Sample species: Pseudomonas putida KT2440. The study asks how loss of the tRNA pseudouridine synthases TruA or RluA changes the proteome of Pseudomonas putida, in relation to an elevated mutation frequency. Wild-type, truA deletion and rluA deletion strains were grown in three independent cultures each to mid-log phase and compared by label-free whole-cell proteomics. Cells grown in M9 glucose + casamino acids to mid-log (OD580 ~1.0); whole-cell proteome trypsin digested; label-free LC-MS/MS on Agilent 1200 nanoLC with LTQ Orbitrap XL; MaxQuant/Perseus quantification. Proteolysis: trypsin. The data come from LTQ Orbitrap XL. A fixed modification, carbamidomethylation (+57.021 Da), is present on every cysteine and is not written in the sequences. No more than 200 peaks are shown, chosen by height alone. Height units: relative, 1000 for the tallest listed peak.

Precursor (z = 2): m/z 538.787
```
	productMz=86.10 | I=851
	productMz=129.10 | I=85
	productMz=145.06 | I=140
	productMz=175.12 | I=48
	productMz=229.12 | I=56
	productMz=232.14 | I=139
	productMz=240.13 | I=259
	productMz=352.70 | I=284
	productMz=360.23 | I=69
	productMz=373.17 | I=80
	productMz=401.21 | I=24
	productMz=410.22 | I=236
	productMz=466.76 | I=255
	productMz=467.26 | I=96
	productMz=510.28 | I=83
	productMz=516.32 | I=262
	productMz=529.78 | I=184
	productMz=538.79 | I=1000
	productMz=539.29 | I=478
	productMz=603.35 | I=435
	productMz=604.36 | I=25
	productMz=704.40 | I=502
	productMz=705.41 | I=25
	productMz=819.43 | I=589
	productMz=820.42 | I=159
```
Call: GSLDTSGVKGR
Conf.: firm
Molecular formula: C43H77N15O17
Cleavages seen: 9 of 10
Taxon: Pseudomonas putida
Annotated peaks: precursor++ = 538.79; imm. L/I = 86.10; y8 = 819.43; y7 = 704.40; precursor++ 13C = 539.29; y6 = 603.35; y7++ = 352.70; y5 = 516.32; b3-H2O = 240.13; y9++ = 466.76; y8++ = 410.22; precursor-H2O++ = 529.78; y8 13C = 820.42; b2 = 145.06; y2 = 232.14; y9++ 13C = 467.26; y10++ = 510.28; b4 = 373.17; y3 = 360.23; int. LD = 229.12; y1 = 175.12; y6 13C = 604.36; y7 13C = 705.41; y8-H2O++ = 401.21